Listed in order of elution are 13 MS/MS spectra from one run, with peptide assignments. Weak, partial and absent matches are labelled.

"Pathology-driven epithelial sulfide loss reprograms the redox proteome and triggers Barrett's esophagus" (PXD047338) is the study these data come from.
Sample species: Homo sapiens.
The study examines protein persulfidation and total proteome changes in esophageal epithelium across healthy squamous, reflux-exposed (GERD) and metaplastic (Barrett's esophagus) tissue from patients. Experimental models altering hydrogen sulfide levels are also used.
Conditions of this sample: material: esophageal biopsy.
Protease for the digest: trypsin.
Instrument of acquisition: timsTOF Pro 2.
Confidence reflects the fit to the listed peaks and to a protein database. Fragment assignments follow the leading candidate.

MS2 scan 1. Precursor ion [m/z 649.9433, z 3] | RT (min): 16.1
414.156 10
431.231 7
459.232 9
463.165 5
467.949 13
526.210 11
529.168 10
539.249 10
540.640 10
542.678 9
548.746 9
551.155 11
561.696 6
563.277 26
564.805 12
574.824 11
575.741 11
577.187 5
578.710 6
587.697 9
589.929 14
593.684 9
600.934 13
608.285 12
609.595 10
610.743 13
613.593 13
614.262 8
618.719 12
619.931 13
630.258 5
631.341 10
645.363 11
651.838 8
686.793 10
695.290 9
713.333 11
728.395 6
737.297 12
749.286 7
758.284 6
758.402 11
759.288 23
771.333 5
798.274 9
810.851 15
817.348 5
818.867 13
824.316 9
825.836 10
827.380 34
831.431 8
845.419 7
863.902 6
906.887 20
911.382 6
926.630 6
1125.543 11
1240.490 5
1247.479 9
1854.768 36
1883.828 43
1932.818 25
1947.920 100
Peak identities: y9 2+ = 563.28; b10-H2O 2+ = 578.71; y15 3+ = 600.93; y5 = 645.36; y11 2+ = 713.33; b7-CH4SO = 759.29; y14-NH3 2+ = 818.87; y14 2+ = 827.38; y9 = 1125.54
Potential peptides:
1. M(+15.99)M(+15.99)NGGHYTYSENRVEK	probable, 90%

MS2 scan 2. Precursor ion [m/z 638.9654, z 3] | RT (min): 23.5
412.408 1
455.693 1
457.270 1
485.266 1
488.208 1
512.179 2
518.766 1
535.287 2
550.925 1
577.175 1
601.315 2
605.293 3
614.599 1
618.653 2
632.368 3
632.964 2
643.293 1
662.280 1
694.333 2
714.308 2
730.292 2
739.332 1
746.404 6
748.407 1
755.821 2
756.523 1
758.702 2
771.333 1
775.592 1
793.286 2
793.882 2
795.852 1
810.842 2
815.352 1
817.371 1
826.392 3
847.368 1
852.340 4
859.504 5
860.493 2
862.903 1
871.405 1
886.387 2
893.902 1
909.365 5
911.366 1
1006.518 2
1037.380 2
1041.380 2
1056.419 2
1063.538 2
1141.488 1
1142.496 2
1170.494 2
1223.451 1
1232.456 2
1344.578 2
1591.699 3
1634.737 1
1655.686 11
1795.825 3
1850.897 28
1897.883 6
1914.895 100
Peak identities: y4-H2O = 485.27; y14 3+ = 550.93; parent-H2O 3+ = 632.96; y6 = 746.40; y14-NH3 2+ = 817.37; b7 = 852.34; b8 = 909.37; y8 = 1006.52; y9 = 1063.54; b14-CH4SO = 1591.70; b14 = 1655.69; y15-H2O = 1795.83
Potential peptides:
1. TYDRDNSGM(+15.99)IDKNELK	probable, 90%

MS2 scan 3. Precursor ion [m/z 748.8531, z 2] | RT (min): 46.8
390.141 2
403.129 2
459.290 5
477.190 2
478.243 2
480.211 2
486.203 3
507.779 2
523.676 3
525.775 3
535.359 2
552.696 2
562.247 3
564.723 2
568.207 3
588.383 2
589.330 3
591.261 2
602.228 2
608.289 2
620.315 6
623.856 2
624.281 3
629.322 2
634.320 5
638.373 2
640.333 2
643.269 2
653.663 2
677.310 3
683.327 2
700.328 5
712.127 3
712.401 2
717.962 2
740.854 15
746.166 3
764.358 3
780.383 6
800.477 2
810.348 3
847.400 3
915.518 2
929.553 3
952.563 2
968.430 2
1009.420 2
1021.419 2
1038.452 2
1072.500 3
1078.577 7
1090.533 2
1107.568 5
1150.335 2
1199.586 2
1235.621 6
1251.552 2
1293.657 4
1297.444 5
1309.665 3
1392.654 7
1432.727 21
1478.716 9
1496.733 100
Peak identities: b3 = 390.14; y5-NH3 = 634.32; y11-NH3 2+ = 683.33; y6 = 780.38; y9-NH3 = 1090.53; y9 = 1107.57; y10 = 1235.62
Potential peptides:
1. NM(+15.99)QDLVEDFKNK	probable, 90%

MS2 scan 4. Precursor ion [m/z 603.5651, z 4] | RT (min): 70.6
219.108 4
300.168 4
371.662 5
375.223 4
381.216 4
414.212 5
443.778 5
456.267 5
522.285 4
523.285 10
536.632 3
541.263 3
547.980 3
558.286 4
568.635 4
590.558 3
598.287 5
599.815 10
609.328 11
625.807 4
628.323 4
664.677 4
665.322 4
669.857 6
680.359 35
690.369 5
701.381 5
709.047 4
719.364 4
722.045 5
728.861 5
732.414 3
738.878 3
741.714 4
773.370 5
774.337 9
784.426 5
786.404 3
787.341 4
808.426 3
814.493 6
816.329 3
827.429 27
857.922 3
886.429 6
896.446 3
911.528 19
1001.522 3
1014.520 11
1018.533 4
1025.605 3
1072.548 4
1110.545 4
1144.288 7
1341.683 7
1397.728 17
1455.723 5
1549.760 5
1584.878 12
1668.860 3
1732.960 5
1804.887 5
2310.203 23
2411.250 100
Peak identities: y3 = 375.22; y7 2+ = 414.21; y4 = 522.29; b9 2+ = 558.29; y5 = 609.33; y6 = 680.36; b12 2+ = 728.86; y7 = 827.43; b14-NH3 2+ = 857.92; y17-NH3 2+ = 1018.53; y19 = 2310.20
Potential peptides:
1. TQEREQIMVLNNKFASFIDK	probable, 90%

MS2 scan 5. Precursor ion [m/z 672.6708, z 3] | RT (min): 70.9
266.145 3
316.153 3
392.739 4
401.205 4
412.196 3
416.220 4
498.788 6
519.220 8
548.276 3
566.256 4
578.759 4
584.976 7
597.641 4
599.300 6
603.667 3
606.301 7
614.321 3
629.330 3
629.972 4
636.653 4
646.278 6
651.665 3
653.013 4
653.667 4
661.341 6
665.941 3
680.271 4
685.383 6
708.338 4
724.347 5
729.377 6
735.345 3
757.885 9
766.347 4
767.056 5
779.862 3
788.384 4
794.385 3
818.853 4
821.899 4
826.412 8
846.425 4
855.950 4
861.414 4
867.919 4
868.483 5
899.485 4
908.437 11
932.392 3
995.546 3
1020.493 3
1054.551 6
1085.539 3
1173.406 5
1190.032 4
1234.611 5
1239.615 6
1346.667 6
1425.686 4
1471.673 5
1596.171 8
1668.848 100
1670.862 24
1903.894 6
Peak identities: y7 2+ = 392.74; y6 = 685.38; y14 2+ = 757.89; y16-NH3 2+ = 826.41; y8 = 899.49; y17 2+ = 908.44; b10 = 1020.49; y12 = 1239.62; y16 = 1668.85
Potential peptides:
1. ISM(+15.99)PGFKGEGPDVDVNLPK	probable, 90%

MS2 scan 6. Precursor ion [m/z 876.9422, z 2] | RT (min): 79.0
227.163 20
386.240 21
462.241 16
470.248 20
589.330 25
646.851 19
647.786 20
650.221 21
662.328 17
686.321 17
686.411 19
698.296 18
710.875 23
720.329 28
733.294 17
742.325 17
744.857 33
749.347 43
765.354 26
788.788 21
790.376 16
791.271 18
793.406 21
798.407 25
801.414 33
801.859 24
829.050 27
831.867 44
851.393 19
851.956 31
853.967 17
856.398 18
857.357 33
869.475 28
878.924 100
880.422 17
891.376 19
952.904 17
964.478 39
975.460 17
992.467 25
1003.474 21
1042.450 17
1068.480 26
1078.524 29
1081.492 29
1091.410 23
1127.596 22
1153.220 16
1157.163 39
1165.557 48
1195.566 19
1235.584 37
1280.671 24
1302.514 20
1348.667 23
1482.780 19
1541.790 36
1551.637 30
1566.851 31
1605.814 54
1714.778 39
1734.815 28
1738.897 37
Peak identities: b5 = 589.33; y7 = 801.41; y8 = 964.48; y11 = 1235.58; y12 = 1348.67; y14 = 1605.81
Potential peptides:
1. FKEIAEAYDVLSDPR	probable, 90%

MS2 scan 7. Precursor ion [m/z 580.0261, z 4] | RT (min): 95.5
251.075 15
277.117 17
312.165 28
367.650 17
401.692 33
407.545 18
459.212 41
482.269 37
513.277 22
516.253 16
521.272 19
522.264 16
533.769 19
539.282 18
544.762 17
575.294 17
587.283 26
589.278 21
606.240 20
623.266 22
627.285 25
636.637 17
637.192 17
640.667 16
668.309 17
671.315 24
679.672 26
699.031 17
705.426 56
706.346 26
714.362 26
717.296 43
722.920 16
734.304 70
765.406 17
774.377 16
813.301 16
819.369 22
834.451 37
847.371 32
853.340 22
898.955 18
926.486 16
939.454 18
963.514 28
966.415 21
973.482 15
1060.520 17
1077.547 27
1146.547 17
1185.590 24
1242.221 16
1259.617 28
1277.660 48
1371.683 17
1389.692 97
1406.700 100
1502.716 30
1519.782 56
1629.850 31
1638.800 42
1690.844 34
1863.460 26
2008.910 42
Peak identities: b4 = 459.21; b5 = 606.24; y6-CH4SO = 705.43; b6 = 734.30; b7 = 847.37; y8-CH4SO = 963.51
Potential peptides:
1. TDLEM(+15.99)QIESLNEELAYM(+15.99)KK	possible, 60%
2. another sequence or form	possible, 40%

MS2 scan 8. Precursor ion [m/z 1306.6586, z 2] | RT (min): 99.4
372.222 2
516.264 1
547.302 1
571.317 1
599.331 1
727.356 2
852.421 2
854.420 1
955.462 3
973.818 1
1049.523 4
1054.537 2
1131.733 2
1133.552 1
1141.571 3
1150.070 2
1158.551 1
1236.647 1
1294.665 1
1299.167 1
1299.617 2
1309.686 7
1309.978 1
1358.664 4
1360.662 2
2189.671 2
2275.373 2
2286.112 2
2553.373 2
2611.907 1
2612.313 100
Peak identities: y4 = 372.22; b5 = 516.26; y6 = 571.32; b7 = 727.36; b9 = 955.46; b10 = 1054.54; b11 = 1141.57; b12-H2O = 1236.65; y13-CH4SO = 1294.67; y13 = 1358.66; parent = 2612.31
Potential peptides:
1. VEVTSPNLDVSLPSM(+15.99)EVDIQAPGAK	probable, 90%

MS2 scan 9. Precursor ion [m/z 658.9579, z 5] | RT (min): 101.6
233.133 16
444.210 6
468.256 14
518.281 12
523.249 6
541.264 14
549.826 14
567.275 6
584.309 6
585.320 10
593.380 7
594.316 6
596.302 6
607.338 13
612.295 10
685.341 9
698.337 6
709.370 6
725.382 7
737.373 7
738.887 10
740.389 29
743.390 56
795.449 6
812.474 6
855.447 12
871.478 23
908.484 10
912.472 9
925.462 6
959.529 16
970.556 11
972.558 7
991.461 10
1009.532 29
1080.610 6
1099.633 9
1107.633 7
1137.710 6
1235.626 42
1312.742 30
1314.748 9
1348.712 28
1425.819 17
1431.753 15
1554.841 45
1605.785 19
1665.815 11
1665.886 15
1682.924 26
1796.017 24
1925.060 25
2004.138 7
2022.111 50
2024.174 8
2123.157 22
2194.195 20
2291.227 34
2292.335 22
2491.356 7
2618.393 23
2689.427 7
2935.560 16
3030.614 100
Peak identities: a2 = 233.13; y4 = 518.28; y9 2+ = 549.83; y10 2+ = 607.34; y6-H2O = 725.38; y6 = 743.39; y7 = 871.48; y26 3+ = 959.53; y8 = 970.56; y11 = 1312.74; b14-H2O = 1348.71; y12 = 1425.82; y14-NH3 = 1665.89; y14 = 1682.92; y15 = 1796.02; y16 = 1925.06; y17 = 2022.11; y18 = 2123.16; y19 = 2194.20; y20 = 2291.23; y24-NH3 = 2689.43; y28 = 3030.61
Potential peptides:
1. M(+15.99)IPGGLSEAKPATPEIQEIVDKVKPQLEEK	confident, 99%

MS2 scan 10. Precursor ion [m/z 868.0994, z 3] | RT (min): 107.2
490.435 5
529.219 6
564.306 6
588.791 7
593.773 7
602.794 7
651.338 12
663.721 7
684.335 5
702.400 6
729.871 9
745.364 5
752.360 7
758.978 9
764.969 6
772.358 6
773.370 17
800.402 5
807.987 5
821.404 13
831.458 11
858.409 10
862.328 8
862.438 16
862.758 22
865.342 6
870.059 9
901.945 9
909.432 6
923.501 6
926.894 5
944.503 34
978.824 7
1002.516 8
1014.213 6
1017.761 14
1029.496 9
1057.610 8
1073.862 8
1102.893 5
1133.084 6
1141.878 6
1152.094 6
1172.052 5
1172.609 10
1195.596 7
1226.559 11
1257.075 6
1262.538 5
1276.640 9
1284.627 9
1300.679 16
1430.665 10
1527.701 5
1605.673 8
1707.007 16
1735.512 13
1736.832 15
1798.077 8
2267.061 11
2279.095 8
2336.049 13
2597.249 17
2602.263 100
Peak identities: b10-NH3 2+ = 593.77; b13 2+ = 773.37; b7 = 800.40; b14-NH3 2+ = 821.40; parent-NH3 3+ = 862.44; y15 2+ = 901.95; y8 = 944.50; b20 2+ = 1172.05; y10 = 1172.61; b11-H2O = 1284.63; y11 = 1300.68; b12 = 1430.67; b13-H2O = 1527.70; b20-CH4SO = 2279.10
Potential peptides:
1. VNKEESLQM(+15.99)QVQDILEQNEALK	probable, 90%

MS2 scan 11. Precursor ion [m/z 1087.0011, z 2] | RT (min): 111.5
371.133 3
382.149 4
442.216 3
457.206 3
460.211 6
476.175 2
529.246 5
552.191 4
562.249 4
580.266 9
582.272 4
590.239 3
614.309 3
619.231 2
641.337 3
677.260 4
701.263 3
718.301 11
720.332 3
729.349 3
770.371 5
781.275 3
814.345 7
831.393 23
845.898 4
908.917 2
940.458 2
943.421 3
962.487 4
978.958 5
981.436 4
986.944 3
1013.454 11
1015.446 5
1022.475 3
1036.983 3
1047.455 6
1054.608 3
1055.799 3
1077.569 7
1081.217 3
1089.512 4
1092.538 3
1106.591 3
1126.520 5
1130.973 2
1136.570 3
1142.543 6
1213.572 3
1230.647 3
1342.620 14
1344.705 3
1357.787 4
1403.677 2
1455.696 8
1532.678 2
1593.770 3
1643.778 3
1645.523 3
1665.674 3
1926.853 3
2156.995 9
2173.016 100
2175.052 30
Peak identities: y3 = 457.21; a5 = 562.25; b5 = 590.24; y5 = 641.34; b6 = 718.30; y6 = 770.37; b7-NH3 = 814.35; b7 = 831.39; b8-NH3 = 943.42; y16 2+ = 978.96; y8 = 1013.45; b9 = 1047.46; y9 = 1126.52; b10-H2O = 1142.54; y10 = 1213.57; y11 = 1342.62; y12 = 1455.70; b13 = 1532.68
Potential peptides:
1. TDLEMQIESLNEELAYM(+15.99)K	confident, 99%

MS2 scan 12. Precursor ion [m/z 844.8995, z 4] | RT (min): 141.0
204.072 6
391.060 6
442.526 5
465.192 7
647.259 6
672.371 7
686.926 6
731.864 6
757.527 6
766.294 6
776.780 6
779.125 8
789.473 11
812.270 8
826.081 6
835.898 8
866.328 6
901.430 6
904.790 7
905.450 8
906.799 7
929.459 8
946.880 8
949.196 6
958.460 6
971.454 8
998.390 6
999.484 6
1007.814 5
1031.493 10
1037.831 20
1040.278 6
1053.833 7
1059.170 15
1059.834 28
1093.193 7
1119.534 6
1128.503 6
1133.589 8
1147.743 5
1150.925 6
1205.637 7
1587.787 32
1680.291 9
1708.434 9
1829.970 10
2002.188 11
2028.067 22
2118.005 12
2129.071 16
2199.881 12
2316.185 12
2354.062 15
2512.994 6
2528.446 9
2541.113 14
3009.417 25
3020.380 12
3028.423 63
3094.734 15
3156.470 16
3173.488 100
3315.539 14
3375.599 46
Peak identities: b4 = 465.19; b6-H2O = 647.26; y6 = 789.47; y23 3+ = 904.79; y15-H2O 2+ = 905.45; y25 3+ = 971.45; b9 = 998.39; y19 2+ = 1133.59; y10 = 1205.64; y27 2+ = 1587.79; y17 = 2028.07; y18 = 2129.07; y26-H2O = 3009.42; y27-H2O = 3156.47
Potential peptides:
1. TTFDEAM(+15.99)ADLHTLSEDSYKDSTLIM(+15.99)QLLR	probable, 90%

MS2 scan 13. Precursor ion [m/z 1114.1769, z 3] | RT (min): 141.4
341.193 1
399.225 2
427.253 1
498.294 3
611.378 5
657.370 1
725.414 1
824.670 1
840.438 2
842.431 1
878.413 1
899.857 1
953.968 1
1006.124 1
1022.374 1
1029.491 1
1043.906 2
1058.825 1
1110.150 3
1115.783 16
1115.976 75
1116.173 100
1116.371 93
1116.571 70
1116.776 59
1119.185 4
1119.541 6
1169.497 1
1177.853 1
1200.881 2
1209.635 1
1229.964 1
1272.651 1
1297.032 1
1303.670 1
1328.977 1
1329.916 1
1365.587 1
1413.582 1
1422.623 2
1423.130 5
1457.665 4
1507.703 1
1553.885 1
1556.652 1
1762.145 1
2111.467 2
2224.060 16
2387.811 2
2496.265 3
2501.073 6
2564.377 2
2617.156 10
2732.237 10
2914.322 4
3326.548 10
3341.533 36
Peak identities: y3 = 341.19; b4 = 427.25; b5 = 498.29; b6 = 611.38; b7 = 725.41; b8 = 840.44; y22 2+ = 1365.59; y24 2+ = 1457.67; y20 = 2501.07; y24 = 2914.32
Potential peptides:
1. VDIVAINDPFIDLNYM(+15.99)VYM(+15.99)FQYDSTHGK	possible, 60%
2. another sequence or form	possible, 40%